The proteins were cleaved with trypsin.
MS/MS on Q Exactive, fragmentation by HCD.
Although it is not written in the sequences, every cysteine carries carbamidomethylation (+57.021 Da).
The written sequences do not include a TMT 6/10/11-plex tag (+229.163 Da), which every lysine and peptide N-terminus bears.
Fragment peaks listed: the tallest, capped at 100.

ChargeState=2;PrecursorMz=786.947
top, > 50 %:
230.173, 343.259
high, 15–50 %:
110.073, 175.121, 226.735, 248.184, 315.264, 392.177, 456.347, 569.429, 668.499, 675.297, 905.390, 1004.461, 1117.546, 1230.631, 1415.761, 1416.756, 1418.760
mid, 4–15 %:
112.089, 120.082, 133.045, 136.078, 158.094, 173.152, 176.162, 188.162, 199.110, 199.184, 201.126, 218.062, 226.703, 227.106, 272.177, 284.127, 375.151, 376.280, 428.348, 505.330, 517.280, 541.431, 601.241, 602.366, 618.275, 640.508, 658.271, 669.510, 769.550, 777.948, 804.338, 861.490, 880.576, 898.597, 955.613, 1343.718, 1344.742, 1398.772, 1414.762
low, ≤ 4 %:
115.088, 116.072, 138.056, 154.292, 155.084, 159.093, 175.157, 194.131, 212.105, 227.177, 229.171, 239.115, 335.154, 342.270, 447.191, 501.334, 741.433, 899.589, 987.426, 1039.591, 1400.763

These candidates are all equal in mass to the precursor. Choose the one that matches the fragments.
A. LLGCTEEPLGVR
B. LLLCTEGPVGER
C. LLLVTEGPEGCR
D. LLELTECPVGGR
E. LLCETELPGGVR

Answer: C
How many b and y ions match? 6 for A, 8 for B, 18 for C, 6 for D and 6 for E.

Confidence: confident, 99%
Identified fragments: y1 (175.121); y2 (335.154); y3 (392.177); y5 (618.275); y6 (675.297); y7 (804.338); y8 (905.390); y9 (1004.461); y10 (1117.546); y11 (1230.631); b1 (343.259); b2 (456.347); b3 (569.429); b4 (668.499); b5 (769.550); b6 (898.597); b7 (955.613); b11 (1398.772); y1-NH3 (158.094); y3-NH3 (375.151); y6-NH3 (658.271); y9-NH3 (987.426); b6-H2O (880.576); a1 (315.264); a2 (428.348); a3 (541.431); a4 (640.508); int. GP (155.084); int. PE-CO (199.110); int. LL-CO (199.184); int. VT (201.126); int. GC (218.062); int. PE (227.106); int. LL (227.177); int. EGP (284.127); R-NH3 immonium (112.089); C(cam) immonium (133.045); intact tag (230.173); b4 iso1 (669.510); b6 iso1 (899.589)